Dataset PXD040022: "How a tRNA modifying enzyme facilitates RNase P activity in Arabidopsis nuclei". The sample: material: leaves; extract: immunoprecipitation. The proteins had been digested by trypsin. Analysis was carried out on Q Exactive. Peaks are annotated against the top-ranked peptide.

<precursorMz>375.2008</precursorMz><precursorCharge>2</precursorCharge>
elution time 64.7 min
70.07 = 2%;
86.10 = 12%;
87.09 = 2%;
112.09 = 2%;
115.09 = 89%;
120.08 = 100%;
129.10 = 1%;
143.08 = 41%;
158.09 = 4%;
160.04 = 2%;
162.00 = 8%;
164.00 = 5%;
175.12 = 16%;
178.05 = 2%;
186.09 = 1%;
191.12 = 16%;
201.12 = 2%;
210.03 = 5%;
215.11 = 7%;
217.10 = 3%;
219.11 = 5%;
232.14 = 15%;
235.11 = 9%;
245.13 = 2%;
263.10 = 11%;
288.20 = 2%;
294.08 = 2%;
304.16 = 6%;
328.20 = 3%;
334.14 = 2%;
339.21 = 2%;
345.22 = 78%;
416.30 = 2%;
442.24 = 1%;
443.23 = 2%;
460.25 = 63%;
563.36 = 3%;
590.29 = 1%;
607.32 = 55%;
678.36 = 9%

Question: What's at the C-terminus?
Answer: Residue: arginine (R).

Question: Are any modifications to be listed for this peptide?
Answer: No, nothing to report.

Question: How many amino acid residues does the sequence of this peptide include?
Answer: Peptide length = 7 residues.

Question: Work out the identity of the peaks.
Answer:
175.12	y1+
232.14	y2+
345.22	y3+
460.25	y4+
607.32	y5+
304.16	y5++
678.36	y6+
143.08	b2+
158.09	y1-NH3+
215.11	y2-NH3+
328.20	y3-NH3+
442.24	y4-H2O+
443.23	y4-NH3+
590.29	y5-NH3+
115.09	a2+
191.12	internal AF-CO
219.11	internal AF
235.11	internal FD-CO
263.10	internal FD
334.14	internal AFD
86.10	immonium L/I
112.09	immonium R-NH3
120.08	immonium F

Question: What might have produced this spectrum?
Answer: AAFDIGR (confidence 99%)